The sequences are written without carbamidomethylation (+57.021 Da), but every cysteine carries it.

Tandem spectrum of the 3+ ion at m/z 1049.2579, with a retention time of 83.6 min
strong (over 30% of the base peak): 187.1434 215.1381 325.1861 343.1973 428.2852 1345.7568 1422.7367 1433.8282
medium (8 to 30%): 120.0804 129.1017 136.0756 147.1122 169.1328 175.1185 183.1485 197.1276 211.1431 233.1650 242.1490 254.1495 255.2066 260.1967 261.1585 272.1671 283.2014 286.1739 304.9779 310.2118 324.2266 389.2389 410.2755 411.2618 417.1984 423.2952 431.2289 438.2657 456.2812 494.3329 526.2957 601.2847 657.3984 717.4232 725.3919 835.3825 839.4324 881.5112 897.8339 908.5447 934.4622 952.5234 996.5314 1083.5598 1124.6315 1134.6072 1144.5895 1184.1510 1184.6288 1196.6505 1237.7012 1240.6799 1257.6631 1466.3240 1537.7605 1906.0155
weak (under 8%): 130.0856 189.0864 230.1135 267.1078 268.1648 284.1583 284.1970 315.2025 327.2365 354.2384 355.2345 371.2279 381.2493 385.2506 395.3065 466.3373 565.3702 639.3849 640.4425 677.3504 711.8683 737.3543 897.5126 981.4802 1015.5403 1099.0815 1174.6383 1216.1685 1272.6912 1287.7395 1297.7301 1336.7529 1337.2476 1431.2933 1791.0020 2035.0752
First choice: TLAGLPLLVAYKDDEIPVLKDELIHELK [confident]
Modified residues: none; Elemental formula: C146H241N33O43; Bond coverage: 20 of 27; Source protein: Eukaryotic translation initiation factor 5B (Eif5b, Q05D44)
What each peak is: 187.1434 (a2) | 343.1973 (b4) | 1433.8282 (y12) | 215.1381 (b2) | 1345.7568 (y23 2+) | 325.1861 (b4-H2O) | 428.2852 (a5) | 324.2266 (internal LPL) | 526.2957 (y4) | 211.1431 (internal LP) | 438.2657 (b5-H2O) | 129.1017 (y1-H2O) | 423.2952 (internal PLLV) | 717.4232 (y12 2+) | 456.2812 (b5) | 494.3329 (internal PLLVA) | 197.1276 (b2-H2O) | 996.5314 (y8) | 657.3984 (internal PLLVAY) | 286.1739 (b3) | 183.1485 (internal LP-CO) | 1237.7012 (y10) | 242.1490 (internal LAG) | 310.2118 (internal IPV) | 1124.6315 (y9) | 136.0756 (immonium Y) | 881.5112 (y7) | 1906.0155 (y16) | 1134.6072 (y19 2+) | 260.1967 (y2) | 1184.1510 (y20 2+) | 1466.3240 (y26 2+) | 389.2389 (y3) | 1240.6799 (y21 2+) | 147.1122 (y1) | 1337.2476 (y23-NH3 2+) | 371.2279 (y3-H2O) | 267.1078 (internal HE) | 639.3849 (y5) | 315.2025 (a4) | 268.1648 (b3-H2O) | 1336.7529 (y23-H2O 2+) | 1791.0020 (y15) | 1099.0815 (y18 2+) | 355.2345 (internal LAGL) | 284.1970 (internal LVA) | 130.0856 (y1-NH3) | 381.2493 (internal GLPL)

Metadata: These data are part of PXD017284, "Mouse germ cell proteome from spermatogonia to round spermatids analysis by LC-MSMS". The material is from Mus musculus. Recorded for this sample: material: male germ cells; fraction: fraction 3. Cleaved with trypsin. Instrument = Q Exactive HF; fragmentation = HCD.